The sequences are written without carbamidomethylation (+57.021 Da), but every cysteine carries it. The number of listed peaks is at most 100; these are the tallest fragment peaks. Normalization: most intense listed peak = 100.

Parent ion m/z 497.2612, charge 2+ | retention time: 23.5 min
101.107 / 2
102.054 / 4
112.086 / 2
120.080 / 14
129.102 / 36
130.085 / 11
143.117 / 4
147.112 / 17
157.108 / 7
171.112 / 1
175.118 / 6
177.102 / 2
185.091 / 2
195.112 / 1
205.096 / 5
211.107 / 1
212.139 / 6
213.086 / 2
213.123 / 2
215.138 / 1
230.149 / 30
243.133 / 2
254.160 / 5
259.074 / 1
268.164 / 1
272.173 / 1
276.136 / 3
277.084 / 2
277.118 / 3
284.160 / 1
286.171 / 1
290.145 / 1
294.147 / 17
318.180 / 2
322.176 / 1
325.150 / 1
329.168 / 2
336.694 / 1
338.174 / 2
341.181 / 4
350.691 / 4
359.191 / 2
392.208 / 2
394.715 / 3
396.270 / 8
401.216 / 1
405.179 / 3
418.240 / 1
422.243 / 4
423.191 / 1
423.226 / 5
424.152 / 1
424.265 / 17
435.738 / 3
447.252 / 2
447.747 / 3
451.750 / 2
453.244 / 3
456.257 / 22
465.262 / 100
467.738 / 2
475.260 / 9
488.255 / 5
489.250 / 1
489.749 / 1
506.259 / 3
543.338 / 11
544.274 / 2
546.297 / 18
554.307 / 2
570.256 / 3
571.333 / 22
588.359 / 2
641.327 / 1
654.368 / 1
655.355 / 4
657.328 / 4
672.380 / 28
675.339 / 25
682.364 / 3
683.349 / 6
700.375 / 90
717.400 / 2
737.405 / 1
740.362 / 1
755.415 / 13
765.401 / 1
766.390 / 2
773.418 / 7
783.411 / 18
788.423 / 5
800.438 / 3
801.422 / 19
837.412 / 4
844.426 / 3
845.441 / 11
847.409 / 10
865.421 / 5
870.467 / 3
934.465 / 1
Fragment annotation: 147.112 y1 +K; 294.147 y2 +M(+15.99); 423.191 y3 +E; 570.256 y4 +F; 740.362 y6 +GI; 837.412 y7 +P; 254.160 b2 +RP; 424.265 b4 +GI; 571.333 b5 +F; 286.171 b5^2+; 700.375 b6 +E; 350.691 b6^2+; 847.409 b7 +M(+15.99); 129.102 y1-H2O; 130.085 y1-NH3; 230.149 y2-CH4SO; 276.136 y2-H2O; 277.118 y2-NH3; 359.191 y3-CH4SO; 405.179 y3-H2O; 506.259 y4-CH4SO; 773.418 y7-CH4SO; 554.307 b5-NH3; 682.364 b6-H2O; 783.411 b7-CH4SO; 396.270 a4; 543.338 a5; 672.380 a6; 465.262 precursor-CH4SO^2+; 488.255 precursor-H2O^2+; 268.164 int PGI; 424.152 int FEM(+15.99); 544.274 int PGIFE; 101.107 imm(K); 102.054 imm(E); 112.086 imm(R-NH3); 120.080 imm(F)
Assignment: RPGIFEM(+15.99)K
Probability correct: 0.99
Lower-ranked matches: n/a
Theoretical neutral mass: 992.5113 Da | Intensity explained: 65% | Protein match: Polysaccharide export protein (Fjoh_0353, A5FN31) | Neutral mass: 992.508 Da | Order not fixed by the main ion series: G3-I4
Another precursor seems to contribute: FGIEAGKDR (2+), giving 175.118 y1; 205.096 b2; 290.145 y2; 318.180 b3; 418.240 y3; 475.260 y4; 546.297 y5; 675.339 y6; 788.423 y7; 845.441 y8

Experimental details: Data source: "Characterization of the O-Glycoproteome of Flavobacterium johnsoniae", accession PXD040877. Species sampled: Flavobacterium johnsoniae UW101. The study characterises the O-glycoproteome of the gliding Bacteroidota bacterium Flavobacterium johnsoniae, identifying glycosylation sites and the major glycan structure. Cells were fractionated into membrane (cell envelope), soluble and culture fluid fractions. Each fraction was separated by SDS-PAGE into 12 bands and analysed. Conditions of this sample: strain: UW101; extract: SDS-PAGE gel bands, trypsin digest. Digest: trypsin. Note that the instrument was Orbitrap Fusion Lumos.